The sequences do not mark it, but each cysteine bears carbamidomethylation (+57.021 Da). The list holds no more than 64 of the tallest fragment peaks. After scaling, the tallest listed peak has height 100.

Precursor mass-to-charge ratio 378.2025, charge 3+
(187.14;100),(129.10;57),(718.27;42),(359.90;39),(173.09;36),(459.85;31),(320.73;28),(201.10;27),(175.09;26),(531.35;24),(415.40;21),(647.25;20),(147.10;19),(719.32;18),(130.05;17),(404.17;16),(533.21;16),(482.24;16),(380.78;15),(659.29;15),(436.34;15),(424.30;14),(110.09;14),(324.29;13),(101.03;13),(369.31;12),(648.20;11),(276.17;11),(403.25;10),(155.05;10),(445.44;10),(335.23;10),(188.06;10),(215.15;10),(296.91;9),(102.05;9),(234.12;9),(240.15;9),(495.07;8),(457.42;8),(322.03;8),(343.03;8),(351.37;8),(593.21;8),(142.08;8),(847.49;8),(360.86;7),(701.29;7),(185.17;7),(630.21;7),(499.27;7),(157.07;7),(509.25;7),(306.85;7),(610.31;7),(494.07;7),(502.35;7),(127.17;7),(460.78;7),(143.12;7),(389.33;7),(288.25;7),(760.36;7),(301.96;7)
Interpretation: TIAEANEKTR
Confidence in the match: confident
Competing matches: n/a
Elemental formula: C46H81N15O18 | Explained intensity: 39% | Backbone bonds with an ion: 8 of 9 | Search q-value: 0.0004 | From protein: Laminin subunit gamma-1 (Lamc1, P02468) | Organism: Mus musculus | Observed mass: 1131.586 Da
Labelled peaks:
175.09: y1
276.17: y2
404.17: y3
533.21: y4
647.25: y5
324.29: y5 2+
718.27: y6
359.90: y6 2+
847.49: y7
424.30: y7 2+
459.85: y8 2+
215.15: b2
157.07: y1-H2O
630.21: y5-NH3
187.14: a2
719.32: y6 isotope

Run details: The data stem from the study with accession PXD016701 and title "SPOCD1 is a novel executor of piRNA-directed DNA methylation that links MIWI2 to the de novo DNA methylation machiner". The specimen is from Mus musculus. The study asks how the piRNA-guided protein MIWI2 directs de novo DNA methylation of young transposable elements in male foetal germ cells. Anti-HA affinity purifications from foetal testes of mice carrying HA-tagged SPOCD1 were compared with the same purification from wild-type testes to find SPOCD1-associated proteins, with lysates treated with benzonase. Sample details: material: foetal testis; time: embryonic day 16.5; genotype: Spocd1 HA-tagged (Spocd1HA/+); treatment: benzonase; extract: anti-HA immunoprecipitation. Digested with trypsin. Acquired on Orbitrap Fusion Lumos with HCD. Expect fragment mass errors of up to 0.5 m/z.